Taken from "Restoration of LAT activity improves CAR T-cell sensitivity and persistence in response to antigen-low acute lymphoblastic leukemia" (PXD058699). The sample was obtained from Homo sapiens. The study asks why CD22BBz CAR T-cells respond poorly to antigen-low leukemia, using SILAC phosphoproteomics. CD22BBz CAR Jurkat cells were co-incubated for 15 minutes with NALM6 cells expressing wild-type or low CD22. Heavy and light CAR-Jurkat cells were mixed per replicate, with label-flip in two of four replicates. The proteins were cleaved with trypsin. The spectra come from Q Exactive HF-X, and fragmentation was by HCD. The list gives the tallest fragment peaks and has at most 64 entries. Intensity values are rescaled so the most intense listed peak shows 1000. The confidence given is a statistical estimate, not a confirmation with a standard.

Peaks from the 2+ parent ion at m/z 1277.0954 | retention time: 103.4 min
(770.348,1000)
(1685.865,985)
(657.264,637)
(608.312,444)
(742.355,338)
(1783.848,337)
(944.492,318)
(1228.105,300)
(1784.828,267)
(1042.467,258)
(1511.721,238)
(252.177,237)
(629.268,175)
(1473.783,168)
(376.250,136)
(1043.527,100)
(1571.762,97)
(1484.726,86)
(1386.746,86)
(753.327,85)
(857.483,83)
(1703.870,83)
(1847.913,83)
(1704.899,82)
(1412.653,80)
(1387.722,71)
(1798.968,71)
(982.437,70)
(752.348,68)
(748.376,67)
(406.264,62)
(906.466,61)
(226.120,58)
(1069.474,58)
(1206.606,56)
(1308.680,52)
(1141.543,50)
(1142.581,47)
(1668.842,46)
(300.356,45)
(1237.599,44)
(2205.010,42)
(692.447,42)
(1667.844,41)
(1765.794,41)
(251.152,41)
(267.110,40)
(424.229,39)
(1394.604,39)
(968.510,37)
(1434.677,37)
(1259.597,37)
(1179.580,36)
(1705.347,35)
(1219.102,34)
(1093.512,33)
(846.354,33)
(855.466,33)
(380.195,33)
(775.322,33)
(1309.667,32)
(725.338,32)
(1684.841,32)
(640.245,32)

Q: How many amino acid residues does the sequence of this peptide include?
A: 23 residues.

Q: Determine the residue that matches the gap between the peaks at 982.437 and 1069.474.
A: The step is 87.037; serine (S) has residue mass 87.032 and matches it.

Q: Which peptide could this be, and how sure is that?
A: FNEEHIPDSPFVVPVAS(+79.97)PSGDAR(+6.02)
Estimated probability: 99%

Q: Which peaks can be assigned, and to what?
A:
* 251.15 = internal HI
* 252.18 = y2
* 267.11 = internal EH
* 380.20 = internal EHI
* 424.23 = y4
* 608.31 = y6
* 629.27 = a5
* 640.25 = b5-NH3
* 657.26 = b5
* 742.36 = a6
* 748.38 = y8-H3PO4
* 752.35 = b6-H2O
* 753.33 = b6-NH3
* 770.35 = b6
* 775.32 = y7
* 846.35 = y8
* 944.49 = y10-H3PO4
* 968.51 = y19-H3PO4++
* 982.44 = b8
* 1042.47 = y10
* 1069.47 = b9
* 1141.54 = y11
* 1228.11 = prec-H3PO4++
* 1386.75 = y14-H3PO4
* 1412.65 = b12
* 1473.78 = y15-H3PO4
* 1484.73 = y14
* 1511.72 = b13
* 1571.76 = y15
* 1685.87 = y17-H3PO4
* 1783.85 = y17
* 1798.97 = y18-H3PO4
* 1847.91 = b17-H3PO4